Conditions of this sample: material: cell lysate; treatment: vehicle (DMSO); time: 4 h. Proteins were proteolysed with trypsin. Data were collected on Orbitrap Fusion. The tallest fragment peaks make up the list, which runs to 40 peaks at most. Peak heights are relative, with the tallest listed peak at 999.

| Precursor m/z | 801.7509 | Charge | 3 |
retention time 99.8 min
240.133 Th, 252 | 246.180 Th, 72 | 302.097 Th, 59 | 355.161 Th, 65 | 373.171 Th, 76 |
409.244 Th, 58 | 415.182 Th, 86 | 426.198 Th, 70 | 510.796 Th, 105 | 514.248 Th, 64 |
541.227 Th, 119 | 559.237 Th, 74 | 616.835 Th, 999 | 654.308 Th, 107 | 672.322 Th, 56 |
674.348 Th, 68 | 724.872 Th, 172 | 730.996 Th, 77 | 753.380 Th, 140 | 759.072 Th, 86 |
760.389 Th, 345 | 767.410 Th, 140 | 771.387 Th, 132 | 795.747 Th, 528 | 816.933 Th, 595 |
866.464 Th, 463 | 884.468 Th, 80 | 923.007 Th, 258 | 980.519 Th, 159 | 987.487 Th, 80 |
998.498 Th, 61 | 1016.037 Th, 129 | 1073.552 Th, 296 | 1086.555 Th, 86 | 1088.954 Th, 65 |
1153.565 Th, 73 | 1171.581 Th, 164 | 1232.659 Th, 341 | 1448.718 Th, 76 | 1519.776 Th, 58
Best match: EKDADLVLATDPDADRLGVYVK (prob. 0.99)
PTMs: none | Formula: C105H171N27O37 | Mass error: -0.9 ppm | Share of listed intensity explained: 89% | Cleavages seen: 13 of 21 | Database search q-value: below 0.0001
Interpreted peaks: 616.835 = y11++, 816.933 = y15++, 795.747 = prec-H2O+++, 866.464 = y16++, 760.389 = y14++, 1232.659 = y11, 1073.552 = y20++, 923.007 = y17++, 240.133 = b2-H2O, 724.872 = y13++, 1171.581 = b11, 980.519 = y18++, 753.380 = b7-H2O, 771.387 = b7, 1016.037 = y19++, 541.227 = b5-H2O, 654.308 = b6-H2O, 510.796 = y9++, 415.182 = internal-DADL, 884.468 = b8, 373.171 = b3, 559.237 = b5, 1153.565 = b11-H2O, 246.180 = y2, 426.198 = b4-H2O, 674.348 = y12++, 355.161 = b3-H2O, 302.097 = internal-DAD, 1519.776 = y14, 409.244 = y3, 672.322 = b6